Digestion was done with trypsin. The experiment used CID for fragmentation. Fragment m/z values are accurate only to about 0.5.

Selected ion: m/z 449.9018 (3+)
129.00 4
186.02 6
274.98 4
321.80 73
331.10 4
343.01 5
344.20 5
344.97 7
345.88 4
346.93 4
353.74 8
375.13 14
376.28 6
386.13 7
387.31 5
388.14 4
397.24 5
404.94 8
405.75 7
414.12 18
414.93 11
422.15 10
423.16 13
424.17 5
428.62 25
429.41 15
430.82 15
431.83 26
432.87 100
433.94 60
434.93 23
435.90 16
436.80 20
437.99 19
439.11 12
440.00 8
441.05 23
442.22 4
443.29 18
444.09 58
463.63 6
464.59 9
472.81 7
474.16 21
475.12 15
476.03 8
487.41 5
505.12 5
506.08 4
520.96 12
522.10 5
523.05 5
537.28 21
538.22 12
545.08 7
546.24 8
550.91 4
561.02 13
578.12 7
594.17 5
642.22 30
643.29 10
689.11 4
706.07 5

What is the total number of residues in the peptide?
Residues: 12.

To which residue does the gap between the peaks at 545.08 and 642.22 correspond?
The gap comes to 97.14. The residue that fits is proline (P), residue mass 97.05.

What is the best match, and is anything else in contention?
C(cam)NM(ox)VGKPAVVTR (0.99)

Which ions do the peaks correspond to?
ion	m/z
b2	274.98
y6^2	321.80
b6^2	353.74
y3	375.13
y8^2	414.12
b3	422.15
b8-H2O^2	428.62
precursor-H2O^3	444.09
y9^2	463.63
y4	474.16
b4	520.96
b4 iso1	522.10
y5	545.08
b5-NH3	561.02
b5	578.12
y11^2	594.17
y6	642.22
y6 iso1	643.29
b6	706.07

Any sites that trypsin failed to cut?
No, none.

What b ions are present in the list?
b2, b3, b4, b5 and b6.